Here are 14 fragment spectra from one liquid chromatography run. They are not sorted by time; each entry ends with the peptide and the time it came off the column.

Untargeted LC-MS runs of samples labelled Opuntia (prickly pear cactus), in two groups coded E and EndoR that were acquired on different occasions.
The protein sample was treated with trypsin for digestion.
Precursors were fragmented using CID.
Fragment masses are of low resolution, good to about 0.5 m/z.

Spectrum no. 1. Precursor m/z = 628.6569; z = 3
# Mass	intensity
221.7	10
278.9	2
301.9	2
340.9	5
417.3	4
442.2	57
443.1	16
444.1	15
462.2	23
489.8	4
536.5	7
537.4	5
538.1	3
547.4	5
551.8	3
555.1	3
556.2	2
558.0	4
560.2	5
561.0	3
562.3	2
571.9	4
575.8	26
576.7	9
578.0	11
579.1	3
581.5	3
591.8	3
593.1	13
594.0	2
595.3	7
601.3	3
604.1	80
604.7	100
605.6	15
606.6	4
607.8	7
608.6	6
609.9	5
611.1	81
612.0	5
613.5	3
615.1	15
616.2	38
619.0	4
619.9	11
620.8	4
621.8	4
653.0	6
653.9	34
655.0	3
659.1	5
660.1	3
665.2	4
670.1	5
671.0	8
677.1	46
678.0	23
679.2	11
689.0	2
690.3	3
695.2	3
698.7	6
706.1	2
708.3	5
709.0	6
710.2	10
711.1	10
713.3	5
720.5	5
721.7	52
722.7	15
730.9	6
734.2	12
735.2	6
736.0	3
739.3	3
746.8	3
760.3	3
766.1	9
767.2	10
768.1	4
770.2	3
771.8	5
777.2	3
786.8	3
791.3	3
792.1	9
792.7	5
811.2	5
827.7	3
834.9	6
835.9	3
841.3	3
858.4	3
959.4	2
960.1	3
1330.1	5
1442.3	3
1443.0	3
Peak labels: 442.2 y4; 221.7 y4++; 555.1 y5 +I; 670.1 y6 +D; 575.8 y10++; 604.7 y11++ +G; 653.9 y12++ +V; 710.2 y13++ +L; 792.1 y14++ +Y; 841.3 y15++ +V; 301.9 b3 +DSV; 578.0 b5 +YL; 677.1 b6 +V; 734.2 b7 +G; 791.3 b8 +G; 721.7 b13++; 659.1 b6-H2O; 443.1 y4 13C; 579.1 b5 13C; 678.0 b6 13C; 735.2 b7 13C
Top hit: DSVYLVGGPYYDIPLGR
ID confidence: high, 99%
Runners-up: none found
Eluted at 75.2 min

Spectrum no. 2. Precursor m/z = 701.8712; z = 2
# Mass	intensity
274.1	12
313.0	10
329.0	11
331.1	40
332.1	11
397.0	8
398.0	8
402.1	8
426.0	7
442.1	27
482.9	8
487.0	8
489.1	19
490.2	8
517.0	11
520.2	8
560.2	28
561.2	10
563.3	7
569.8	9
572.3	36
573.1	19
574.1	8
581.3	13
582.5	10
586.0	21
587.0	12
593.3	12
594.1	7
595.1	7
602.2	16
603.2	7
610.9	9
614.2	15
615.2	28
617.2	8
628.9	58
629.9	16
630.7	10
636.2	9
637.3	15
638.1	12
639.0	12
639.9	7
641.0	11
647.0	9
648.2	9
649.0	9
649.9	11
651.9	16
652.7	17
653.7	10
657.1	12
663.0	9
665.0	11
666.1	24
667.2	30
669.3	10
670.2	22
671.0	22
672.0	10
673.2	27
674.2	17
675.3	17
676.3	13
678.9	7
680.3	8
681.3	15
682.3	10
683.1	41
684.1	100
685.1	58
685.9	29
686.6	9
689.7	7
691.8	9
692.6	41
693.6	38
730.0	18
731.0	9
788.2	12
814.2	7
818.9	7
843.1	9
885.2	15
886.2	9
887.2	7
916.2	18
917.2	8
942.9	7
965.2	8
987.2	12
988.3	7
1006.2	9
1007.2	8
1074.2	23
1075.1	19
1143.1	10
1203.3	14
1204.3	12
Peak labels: 397.0 y3 +HIK; 560.2 y4 +Y; 673.2 y5 +I; 788.2 y6 +D; 916.2 y7 +Q; 987.2 y8 +A; 1074.2 y9 +S; 1203.3 y10 +E; 602.2 y10++; 329.0 b3 +AKE; 487.0 b5 +SA; 615.2 b6 +Q; 730.0 b7 +D; 843.1 b8 +I; 1006.2 b9 +Y; 572.3 b10++ +H; 628.9 b11++ +I; 398.0 b4-H2O; 692.6 prec-H2O++; 561.2 y4 13C; 731.0 b7 13C; 917.2 y7 13C; 1007.2 b9 13C; 1075.1 y9 13C; 1204.3 y10 13C
Top hit: AKESAQDIYHIK
ID confidence: high, 99%
Runners-up: none found
Eluted at 24.9 min

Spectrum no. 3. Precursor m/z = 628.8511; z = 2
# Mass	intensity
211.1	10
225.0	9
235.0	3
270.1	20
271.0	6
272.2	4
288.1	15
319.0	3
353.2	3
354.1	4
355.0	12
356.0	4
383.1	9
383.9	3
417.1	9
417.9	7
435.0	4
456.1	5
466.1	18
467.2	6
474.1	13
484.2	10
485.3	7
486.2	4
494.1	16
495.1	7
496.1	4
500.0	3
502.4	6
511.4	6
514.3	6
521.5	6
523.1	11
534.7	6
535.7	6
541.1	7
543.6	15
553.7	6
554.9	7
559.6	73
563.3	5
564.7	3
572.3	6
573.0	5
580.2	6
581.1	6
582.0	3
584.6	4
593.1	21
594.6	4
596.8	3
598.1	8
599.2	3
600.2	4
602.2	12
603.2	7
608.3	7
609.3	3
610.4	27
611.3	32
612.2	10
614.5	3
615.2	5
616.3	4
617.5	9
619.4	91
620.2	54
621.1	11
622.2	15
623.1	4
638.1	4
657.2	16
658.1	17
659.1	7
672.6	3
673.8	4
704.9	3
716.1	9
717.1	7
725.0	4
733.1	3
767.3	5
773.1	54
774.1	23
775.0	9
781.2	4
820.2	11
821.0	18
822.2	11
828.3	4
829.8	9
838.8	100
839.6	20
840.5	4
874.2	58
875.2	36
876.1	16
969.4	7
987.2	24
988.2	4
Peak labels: 288.1 y2 +IR; 417.1 y3 +E; 474.1 y4 +G; 602.2 y5 +Q; 716.1 y6 +N; 773.1 y7 +G; 874.2 y8 +T; 987.2 y9 +L; 494.1 y9++; 543.6 y10++ +V; 270.1 b3 +IGV; 383.1 b4 +L; 484.2 b5 +T; 541.1 b6 +G; 466.1 b5-H2O; 523.1 b6-H2O; 638.1 b7-NH3; 355.0 a4; 619.4 prec-H2O++; 467.2 b5-H2O 13C; 774.1 y7 13C; 875.2 y8 13C; 988.2 y9 13C
Top hit: IGVLTGNQGEIR
ID confidence: high, 99%
Runners-up: none found
Eluted at 38.5 min

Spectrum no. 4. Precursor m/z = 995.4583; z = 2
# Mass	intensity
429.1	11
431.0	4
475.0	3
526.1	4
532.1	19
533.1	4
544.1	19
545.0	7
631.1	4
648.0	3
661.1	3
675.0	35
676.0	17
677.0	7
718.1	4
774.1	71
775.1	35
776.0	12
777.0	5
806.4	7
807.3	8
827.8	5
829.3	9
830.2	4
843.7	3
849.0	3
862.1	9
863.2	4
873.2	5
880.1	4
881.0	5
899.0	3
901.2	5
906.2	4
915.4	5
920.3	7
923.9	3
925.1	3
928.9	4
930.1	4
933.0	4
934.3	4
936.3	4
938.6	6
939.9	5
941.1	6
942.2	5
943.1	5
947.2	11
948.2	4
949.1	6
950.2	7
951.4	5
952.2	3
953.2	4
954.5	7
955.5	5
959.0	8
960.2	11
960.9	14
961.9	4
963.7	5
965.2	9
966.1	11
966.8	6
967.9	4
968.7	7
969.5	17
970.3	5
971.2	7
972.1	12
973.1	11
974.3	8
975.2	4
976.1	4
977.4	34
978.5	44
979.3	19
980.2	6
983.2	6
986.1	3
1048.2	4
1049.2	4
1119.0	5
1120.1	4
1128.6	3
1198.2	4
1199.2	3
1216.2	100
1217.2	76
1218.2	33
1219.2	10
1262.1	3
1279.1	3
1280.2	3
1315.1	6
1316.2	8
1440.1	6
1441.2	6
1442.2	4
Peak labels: 475.0 y5; 532.1 y6 +G; 631.1 y7 +V; 718.1 y8 +S; 862.1 y10 +GS; 1216.2 y14; 429.1 b4; 544.1 b5 +D; 675.0 b6 +M; 774.1 b7 +V; 942.2 b9 +PA; 526.1 b5-H2O; 971.2 a10; 533.1 y6 13C; 545.0 b5 13C; 676.0 b6 13C; 775.1 b7 13C; 863.2 y10 13C; 1217.2 y14 13C
Top hit: (+42.01)-ATDVDMVPAGEGSSVGGPSSK
ID confidence: high, 99%
Runners-up: none found
Eluted at 51.5 min

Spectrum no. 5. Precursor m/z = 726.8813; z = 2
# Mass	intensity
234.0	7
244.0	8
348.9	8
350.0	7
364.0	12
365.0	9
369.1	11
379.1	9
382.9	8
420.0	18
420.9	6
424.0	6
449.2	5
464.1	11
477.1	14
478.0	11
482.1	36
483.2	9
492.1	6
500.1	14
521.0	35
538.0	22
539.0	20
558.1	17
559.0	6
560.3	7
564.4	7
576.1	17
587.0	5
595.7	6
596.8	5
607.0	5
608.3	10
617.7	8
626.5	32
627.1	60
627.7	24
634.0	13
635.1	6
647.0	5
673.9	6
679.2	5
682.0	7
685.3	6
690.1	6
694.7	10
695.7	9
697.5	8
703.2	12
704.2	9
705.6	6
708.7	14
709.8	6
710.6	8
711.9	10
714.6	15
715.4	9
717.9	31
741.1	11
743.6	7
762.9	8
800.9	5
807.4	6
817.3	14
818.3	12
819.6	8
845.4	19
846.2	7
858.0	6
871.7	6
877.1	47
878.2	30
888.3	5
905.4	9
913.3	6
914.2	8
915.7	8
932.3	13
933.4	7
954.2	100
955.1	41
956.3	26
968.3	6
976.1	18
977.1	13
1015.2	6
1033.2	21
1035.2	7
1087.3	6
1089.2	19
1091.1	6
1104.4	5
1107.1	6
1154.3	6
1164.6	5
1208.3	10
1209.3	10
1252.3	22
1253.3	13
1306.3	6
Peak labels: 234.0 y2 +SK; 348.9 y3 +D; 420.0 y4 +A; 521.0 y5 +T; 634.0 y6 +L; 877.1 y8 +DQ; 976.1 y9 +V; 1089.2 y10 +L; 1252.3 y11 +Y; 627.1 y11++; 364.0 b3 +TVY; 477.1 b4 +L; 576.1 b5 +V; 932.3 b8 +DQL; 1033.2 b9 +T; 1104.4 b10 +A; 1306.3 b12 +DS; 558.1 b5-H2O; 914.2 b8-H2O; 1015.2 b9-H2O; 1087.3 b10-NH3; 717.9 prec-H2O++; 420.9 y4 13C; 559.0 b5-H2O 13C; 635.1 y6 13C; 878.2 y8 13C; 933.4 b8 13C; 977.1 y9 13C; 1253.3 y11 13C
Top hit: TVYLVDQLTADSK
ID confidence: high, 99%
Runners-up: none found
Eluted at 55.2 min

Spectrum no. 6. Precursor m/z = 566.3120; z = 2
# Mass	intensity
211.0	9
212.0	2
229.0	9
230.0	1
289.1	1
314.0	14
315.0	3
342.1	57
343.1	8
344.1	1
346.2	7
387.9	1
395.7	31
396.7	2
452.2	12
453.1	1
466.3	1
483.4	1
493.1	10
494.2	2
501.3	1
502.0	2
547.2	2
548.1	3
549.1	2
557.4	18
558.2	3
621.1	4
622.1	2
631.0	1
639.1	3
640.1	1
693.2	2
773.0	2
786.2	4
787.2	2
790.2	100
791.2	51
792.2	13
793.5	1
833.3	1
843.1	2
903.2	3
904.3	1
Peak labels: 346.2 y3 +GNR; 493.1 y4 +F; 790.2 y7 +PSL; 395.7 y7++; 903.2 y8 +I; 452.2 y8++; 229.0 b2 +(+42.01)-SV; 342.1 b3 +I; 639.1 b6 +PSL; 786.2 b7 +F; 211.0 b2-H2O; 621.1 b6-H2O; 314.0 a3; 557.4 prec-H2O++; 494.2 y4 13C; 622.1 b6-H2O 13C; 640.1 b6 13C; 787.2 b7 13C; 791.2 y7 13C; 904.3 y8 13C
Top hit: (+42.01)-SVIPSLFGNR
ID confidence: high, 99%
Runners-up: none found
Eluted at 78.0 min

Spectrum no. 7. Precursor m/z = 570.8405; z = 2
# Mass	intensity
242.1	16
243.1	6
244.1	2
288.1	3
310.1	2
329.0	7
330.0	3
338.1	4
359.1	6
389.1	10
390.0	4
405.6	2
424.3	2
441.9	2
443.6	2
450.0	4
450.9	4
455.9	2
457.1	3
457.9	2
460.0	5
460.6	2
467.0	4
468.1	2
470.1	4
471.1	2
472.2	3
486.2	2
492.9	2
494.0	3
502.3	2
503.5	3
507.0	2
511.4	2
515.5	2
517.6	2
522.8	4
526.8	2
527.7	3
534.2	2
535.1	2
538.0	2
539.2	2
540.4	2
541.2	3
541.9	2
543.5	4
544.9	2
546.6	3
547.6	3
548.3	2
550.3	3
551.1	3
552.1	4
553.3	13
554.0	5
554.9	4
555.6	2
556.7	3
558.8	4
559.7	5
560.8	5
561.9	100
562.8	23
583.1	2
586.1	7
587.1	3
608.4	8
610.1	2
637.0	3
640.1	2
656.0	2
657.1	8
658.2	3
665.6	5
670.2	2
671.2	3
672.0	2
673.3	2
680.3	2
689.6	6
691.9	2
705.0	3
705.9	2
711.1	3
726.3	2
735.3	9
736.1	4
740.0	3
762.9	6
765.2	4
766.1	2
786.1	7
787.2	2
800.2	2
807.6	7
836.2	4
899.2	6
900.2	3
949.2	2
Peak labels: 359.1 y3 +ALR; 472.2 y4 +L; 586.1 y5 +N; 657.1 y6 +A; 786.1 y7 +E; 899.2 y8 +I; 242.1 b2 +QI; 467.0 b4-NH3; 765.2 b7-NH3; 836.2 b8-NH3; 561.9 prec-H2O++; 587.1 y5 13C; 658.2 y6 13C; 766.1 b7-NH3 13C; 787.2 y7 13C; 900.2 y8 13C
Top hit: QIIEANLALR
ID confidence: high, 99%
Runners-up: none found
Eluted at 48.6 min

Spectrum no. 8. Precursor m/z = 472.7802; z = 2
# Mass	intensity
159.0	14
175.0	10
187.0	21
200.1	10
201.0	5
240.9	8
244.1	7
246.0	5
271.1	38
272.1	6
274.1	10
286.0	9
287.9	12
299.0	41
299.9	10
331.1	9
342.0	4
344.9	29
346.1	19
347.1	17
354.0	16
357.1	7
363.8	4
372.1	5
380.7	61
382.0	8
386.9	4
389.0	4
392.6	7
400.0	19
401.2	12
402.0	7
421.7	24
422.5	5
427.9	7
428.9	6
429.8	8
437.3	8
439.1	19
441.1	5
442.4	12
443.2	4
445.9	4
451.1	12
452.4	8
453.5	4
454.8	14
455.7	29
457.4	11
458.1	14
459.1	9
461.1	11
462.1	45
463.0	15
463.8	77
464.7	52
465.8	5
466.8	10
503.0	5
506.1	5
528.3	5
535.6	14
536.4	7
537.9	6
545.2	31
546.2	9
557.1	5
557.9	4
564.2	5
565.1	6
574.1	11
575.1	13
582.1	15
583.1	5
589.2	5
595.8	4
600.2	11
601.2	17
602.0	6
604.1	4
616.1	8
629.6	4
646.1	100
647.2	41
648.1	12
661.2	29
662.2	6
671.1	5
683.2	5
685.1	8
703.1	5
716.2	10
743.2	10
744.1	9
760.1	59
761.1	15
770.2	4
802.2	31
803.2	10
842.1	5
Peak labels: 175.0 y1 +R; 274.1 y2 +V; 344.9 y3 +A; 458.1 y4 +I; 545.2 y5 +S; 646.1 y6 +T; 802.2 y8 +GV; 200.1 b3 +AAG; 299.0 b4 +V; 400.0 b5 +T; 600.2 b7 +SI; 671.1 b8 +A; 770.2 b9 +V; 441.1 y4-NH3; 382.0 b5-H2O; 582.1 b7-H2O; 271.1 a4; 463.8 prec-H2O++; 546.2 y5 13C; 583.1 b7-H2O 13C; 647.2 y6 13C; 803.2 y8 13C
Top hit: AAGVTSIAVR
ID confidence: high, 99%
Runners-up: none found
Eluted at 30.7 min

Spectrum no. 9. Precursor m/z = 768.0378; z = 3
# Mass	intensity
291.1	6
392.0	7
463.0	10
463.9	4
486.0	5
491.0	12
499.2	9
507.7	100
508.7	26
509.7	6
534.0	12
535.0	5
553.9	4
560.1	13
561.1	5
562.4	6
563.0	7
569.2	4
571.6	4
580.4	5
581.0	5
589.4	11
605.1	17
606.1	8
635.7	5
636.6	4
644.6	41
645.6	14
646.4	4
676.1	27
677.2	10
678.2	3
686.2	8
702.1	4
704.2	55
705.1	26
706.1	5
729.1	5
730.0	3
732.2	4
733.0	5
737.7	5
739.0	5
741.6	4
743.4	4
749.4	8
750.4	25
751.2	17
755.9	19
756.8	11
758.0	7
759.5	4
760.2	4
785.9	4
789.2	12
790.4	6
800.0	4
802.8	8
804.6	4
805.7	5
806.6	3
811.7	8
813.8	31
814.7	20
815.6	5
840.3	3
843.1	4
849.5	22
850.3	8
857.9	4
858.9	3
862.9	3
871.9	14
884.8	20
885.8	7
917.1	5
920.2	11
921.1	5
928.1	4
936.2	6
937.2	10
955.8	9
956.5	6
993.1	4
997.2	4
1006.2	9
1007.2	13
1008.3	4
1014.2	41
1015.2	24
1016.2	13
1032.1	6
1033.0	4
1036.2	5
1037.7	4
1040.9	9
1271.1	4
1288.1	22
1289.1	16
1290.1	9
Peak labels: 291.1 y3 +SGK; 392.0 y4 +T; 463.0 y5 +A; 534.0 y6 +A; 605.1 y7 +A; 676.1 y8 +A; 789.2 y9 +I; 1014.2 y11 +PQ; 507.7 y11++; 750.4 y16++; 871.9 y19++ +GGE; 936.2 y20++ +E; 1036.2 y22++ +SI; 560.1 b5; 1032.1 b11; 1288.1 b13 +QQ; 644.6 b13++; 813.8 b16++ +PQI; 849.5 b17++ +A; 884.8 b18++ +A; 920.2 b19++ +A; 955.8 b20++ +A; 1006.2 b21++ +T; 1040.9 b22-H2O++; 463.9 y5 13C; 535.0 y6 13C; 561.1 b5 13C; 606.1 y7 13C; 677.2 y8 13C; 1015.2 y11 13C; 1033.0 b11 13C; 1289.1 b13 13C
Top hit: MVSIEGGEGGDQQPQIAAAATSGK
ID confidence: high, 99%
Runners-up: none found
Eluted at 45.9 min

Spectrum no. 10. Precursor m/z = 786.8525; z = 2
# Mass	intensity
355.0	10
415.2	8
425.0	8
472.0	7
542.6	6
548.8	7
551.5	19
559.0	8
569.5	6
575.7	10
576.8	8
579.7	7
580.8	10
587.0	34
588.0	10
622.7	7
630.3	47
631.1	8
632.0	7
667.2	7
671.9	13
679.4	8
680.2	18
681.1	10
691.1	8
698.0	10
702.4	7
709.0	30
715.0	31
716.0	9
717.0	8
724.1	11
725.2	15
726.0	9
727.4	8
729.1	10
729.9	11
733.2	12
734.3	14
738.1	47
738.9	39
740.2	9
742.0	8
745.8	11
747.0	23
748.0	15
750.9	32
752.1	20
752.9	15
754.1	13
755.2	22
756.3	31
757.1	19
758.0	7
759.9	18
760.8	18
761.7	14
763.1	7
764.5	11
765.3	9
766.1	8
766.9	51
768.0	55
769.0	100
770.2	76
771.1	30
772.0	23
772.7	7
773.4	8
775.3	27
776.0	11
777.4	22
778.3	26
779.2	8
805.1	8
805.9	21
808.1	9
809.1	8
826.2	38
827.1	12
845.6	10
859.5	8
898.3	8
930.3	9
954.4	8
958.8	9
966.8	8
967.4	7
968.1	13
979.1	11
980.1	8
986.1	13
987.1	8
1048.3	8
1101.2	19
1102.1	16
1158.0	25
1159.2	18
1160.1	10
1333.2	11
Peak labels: 587.0 y5; 747.0 y6 +C(+57.02); 1101.2 y9 +PEQ; 579.7 y10++ +G; 630.3 y11++ +T; 415.2 b4; 698.0 b7 +GPE; 826.2 b8 +Q; 729.1 y6-H2O; 808.1 b8-H2O; 986.1 b9 or y8-H2O; 588.0 y5 13C; 827.1 b8 13C; 1102.1 y9 13C
Top hit: VDVTGPEQC(+57.02)PEEGR
ID confidence: high, 99%
Runners-up: none found
Eluted at 29.3 min

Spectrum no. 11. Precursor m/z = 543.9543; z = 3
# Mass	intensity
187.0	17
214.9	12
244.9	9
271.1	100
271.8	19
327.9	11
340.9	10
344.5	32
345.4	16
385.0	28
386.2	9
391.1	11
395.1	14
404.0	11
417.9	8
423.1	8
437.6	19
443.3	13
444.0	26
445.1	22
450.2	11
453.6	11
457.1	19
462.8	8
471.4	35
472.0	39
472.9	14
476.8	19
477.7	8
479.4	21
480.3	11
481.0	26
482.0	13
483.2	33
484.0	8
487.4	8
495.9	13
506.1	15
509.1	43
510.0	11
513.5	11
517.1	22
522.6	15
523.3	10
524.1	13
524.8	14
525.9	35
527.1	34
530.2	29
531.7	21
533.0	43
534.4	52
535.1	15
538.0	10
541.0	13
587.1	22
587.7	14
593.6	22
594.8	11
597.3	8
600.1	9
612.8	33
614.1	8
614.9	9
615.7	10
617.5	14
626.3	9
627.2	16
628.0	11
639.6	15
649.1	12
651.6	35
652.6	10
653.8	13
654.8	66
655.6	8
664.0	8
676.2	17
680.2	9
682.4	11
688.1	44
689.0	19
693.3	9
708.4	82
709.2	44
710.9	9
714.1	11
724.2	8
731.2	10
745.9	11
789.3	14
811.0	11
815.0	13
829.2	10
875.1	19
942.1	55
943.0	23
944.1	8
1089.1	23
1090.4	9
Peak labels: 444.0 y4; 541.0 y5 +P; 271.1 y5++; 688.1 y6 +F; 344.5 y6++; 509.1 y9++ +SEI; 587.1 y11++ +GV; 651.6 y12++ +E; 708.4 y13++ +I; 214.9 b2 +DV; 327.9 b3 +I; 612.8 b6 +EGV; 829.2 b8 +SE; 942.1 b9 +I; 472.0 b9++; 593.6 b11++ +FP; 689.0 y6 13C; 943.0 b9 13C
Top hit: DVIEGVSEIFPPTAR
ID confidence: high, 99%
Runners-up: none found
Eluted at 70.2 min

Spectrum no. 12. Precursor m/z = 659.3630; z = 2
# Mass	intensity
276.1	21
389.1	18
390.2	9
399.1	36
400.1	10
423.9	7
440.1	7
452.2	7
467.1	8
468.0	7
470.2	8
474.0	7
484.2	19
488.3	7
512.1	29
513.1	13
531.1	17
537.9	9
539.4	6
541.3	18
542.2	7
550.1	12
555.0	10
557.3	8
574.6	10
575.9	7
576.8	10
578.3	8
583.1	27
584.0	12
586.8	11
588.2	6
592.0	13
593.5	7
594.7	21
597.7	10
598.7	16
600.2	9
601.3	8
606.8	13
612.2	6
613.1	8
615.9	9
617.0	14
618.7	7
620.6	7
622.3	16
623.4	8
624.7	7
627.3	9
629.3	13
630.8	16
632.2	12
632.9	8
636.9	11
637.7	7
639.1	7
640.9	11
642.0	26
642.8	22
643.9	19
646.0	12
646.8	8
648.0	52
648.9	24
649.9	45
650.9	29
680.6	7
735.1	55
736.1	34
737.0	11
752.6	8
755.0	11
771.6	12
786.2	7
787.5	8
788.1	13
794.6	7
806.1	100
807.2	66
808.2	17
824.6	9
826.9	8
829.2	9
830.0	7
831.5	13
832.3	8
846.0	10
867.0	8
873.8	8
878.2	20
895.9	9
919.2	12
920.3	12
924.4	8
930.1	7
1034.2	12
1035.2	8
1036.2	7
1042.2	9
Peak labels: 276.1 y2 +TR; 389.1 y3 +I; 648.0 y5 +C(+57.02)V; 735.1 y6 +S; 806.1 y7 +A; 919.2 y8 +I; 1034.2 y9 +D; 399.1 b4; 512.1 b5 +I; 583.1 b6 +A; 470.2 y4-H2O; 484.2 a5; 649.9 prec-H2O++; 400.1 b4 13C; 513.1 b5 13C; 584.0 b6 13C; 648.9 y5 13C; 736.1 y6 13C; 807.2 y7 13C; 1035.2 y9 13C
Top hit: LGLDIASC(+57.02)VITR
ID confidence: high, 99%
Runners-up: none found
Eluted at 61.6 min

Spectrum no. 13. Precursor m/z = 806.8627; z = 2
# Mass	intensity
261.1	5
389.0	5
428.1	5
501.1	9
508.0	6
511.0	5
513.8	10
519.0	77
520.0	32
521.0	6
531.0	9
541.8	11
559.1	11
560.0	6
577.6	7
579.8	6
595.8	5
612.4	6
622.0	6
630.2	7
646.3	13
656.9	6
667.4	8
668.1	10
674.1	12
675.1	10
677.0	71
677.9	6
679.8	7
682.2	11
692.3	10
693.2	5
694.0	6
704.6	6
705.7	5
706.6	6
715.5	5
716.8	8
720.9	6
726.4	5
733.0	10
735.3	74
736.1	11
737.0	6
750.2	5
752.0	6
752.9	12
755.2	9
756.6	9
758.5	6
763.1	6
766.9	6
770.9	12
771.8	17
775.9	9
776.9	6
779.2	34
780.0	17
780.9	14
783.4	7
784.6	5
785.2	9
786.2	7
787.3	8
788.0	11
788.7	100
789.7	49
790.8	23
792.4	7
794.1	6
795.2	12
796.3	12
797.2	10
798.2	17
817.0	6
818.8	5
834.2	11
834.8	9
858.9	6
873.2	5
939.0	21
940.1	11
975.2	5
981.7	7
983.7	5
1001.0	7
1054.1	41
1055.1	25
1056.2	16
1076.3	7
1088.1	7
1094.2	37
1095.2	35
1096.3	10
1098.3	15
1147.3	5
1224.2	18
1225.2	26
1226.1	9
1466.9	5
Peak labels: 519.0 y4; 682.2 y5 +Y; 779.2 y6 +P; 939.0 y7 +C(+57.02); 1054.1 y8 +D; 1224.2 y10 +GI; 677.0 y11++ +Q; 750.2 y12++ +F; 261.1 b2 +IF; 389.0 b3 +Q; 559.1 b5 +GI; 674.1 b6 +D; 834.2 b7 +C(+57.02); 1094.2 b9 +PY; 428.1 b4-H2O; 656.9 b6-NH3; 817.0 b7-NH3; 1076.3 b9-H2O; 531.0 a5; 520.0 y4 13C; 940.1 y7 13C; 1055.1 y8 13C
Top hit: IFQGIDC(+57.02)PYPC(+57.02)DK
ID confidence: high, 99%
Runners-up: none found
Eluted at 47.2 min

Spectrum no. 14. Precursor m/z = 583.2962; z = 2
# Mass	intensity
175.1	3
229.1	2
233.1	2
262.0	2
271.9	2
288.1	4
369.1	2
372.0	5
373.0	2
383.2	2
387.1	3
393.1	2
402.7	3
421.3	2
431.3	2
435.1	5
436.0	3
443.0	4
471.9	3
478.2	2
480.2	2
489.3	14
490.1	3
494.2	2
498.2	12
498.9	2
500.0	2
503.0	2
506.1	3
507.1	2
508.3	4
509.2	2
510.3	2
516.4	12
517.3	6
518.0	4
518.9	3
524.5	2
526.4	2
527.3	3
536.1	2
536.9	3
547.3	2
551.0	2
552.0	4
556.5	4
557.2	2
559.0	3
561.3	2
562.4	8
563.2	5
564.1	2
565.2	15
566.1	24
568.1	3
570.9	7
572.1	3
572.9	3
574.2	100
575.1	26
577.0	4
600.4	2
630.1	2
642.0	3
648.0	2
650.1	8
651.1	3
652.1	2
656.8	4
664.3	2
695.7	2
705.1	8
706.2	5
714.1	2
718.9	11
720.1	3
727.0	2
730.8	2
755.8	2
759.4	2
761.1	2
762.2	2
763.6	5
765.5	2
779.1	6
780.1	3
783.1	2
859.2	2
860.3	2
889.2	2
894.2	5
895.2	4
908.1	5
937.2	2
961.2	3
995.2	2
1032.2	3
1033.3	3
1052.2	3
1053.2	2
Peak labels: 288.1 y2 +IR; 435.1 y3 +F; 536.1 y4 +T; 650.1 y5 +N; 894.2 y7 +DE; 1052.2 y9 +GT; 387.1 b4; 489.3 y8-H2O++; 860.3 b8-H2O; 498.2 y8++ or b5-H2O; 574.2 prec-H2O++; 651.1 y5 13C; 895.2 y7 13C; 1053.2 y9 13C
Top hit: LGTDENTFIR
ID confidence: high, 99%
Runners-up: none found
Eluted at 39.0 min